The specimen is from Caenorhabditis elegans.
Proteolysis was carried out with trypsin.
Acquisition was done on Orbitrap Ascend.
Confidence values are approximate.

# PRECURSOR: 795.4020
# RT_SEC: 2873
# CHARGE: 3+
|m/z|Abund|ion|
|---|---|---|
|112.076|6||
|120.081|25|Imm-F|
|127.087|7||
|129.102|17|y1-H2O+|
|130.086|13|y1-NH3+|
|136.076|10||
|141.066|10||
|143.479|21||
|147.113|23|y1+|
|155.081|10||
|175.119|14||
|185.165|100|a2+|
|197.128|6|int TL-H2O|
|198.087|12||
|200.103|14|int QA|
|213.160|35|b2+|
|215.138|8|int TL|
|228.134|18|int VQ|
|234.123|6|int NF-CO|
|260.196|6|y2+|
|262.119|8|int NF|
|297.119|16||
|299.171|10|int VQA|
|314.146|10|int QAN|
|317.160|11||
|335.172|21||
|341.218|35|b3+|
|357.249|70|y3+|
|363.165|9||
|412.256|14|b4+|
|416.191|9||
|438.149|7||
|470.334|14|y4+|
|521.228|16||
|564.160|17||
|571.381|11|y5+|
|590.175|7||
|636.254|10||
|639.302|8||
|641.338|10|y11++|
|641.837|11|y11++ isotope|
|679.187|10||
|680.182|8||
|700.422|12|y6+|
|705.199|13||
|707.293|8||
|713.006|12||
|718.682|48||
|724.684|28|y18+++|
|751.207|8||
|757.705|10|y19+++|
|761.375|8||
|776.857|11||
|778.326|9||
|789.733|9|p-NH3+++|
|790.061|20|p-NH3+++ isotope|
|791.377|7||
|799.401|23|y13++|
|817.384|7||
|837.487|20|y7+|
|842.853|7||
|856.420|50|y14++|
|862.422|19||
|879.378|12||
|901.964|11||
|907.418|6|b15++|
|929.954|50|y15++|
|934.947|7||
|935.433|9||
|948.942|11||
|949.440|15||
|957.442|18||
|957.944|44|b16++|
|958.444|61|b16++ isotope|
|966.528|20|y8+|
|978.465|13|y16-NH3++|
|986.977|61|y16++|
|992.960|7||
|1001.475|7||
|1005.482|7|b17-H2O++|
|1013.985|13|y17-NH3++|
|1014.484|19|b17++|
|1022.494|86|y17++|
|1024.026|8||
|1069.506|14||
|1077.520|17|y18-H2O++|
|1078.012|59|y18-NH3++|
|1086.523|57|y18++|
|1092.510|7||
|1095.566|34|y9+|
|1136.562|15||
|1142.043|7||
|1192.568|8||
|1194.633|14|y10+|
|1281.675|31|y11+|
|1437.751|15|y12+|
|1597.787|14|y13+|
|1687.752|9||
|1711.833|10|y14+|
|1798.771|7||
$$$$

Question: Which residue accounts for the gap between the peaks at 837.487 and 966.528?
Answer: Gap of 129.041 observed, consistent with residue mass 129.043 for glutamate (E).

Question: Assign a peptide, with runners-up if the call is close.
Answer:
1. IVQANFNC(+57.02)K(+27.99)SVEEHETLPLK, probability 90%